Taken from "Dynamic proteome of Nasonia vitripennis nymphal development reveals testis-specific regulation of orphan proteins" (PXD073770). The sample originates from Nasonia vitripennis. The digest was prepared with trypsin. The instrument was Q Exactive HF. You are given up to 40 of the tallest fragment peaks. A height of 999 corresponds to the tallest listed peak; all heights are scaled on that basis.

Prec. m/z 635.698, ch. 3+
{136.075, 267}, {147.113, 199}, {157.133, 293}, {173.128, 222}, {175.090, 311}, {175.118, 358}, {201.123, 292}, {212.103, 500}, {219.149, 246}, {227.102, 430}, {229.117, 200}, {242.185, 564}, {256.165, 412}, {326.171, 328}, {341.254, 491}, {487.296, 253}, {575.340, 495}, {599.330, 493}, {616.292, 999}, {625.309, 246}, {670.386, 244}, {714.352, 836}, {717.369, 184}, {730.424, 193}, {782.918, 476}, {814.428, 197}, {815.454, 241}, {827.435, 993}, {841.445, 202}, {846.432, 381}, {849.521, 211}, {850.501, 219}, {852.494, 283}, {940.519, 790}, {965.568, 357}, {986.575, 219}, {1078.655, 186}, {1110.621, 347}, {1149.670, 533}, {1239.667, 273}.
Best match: LKVPEVEGLIIDSSIHR
Posterior probability: 99%
Other contenders: none close
PTMs: none
Formula: C85H145N23O26
Calculated mass: 1904.0731 Da
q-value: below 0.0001
Protein: Peptidase C45 hydrolase domain-containing protein (100114612, A0A7M7G1W9)
Residues: 299-315
Observed mass: 1904.072 Da
Stretches of unproven order: L1-K2, P4-V6, G8-L9, S13-H16
Fragment matches: 175.12 = y1 +R, 599.33 = y5, 714.35 = y6 +D, 827.44 = y7 +I, 940.52 = y8 +I, 1110.62 = y10 +GL, 1239.67 = y11 +E, 782.92 = y14++ +PEV, 242.19 = b2 +LK, 341.25 = b3 +V, 965.57 = b9, 1078.66 = b10 +I, 173.13 = SI-CO internal, 201.12 = SI internal, 227.10 = PE internal, 229.12 = EV internal, 326.17 = VPE internal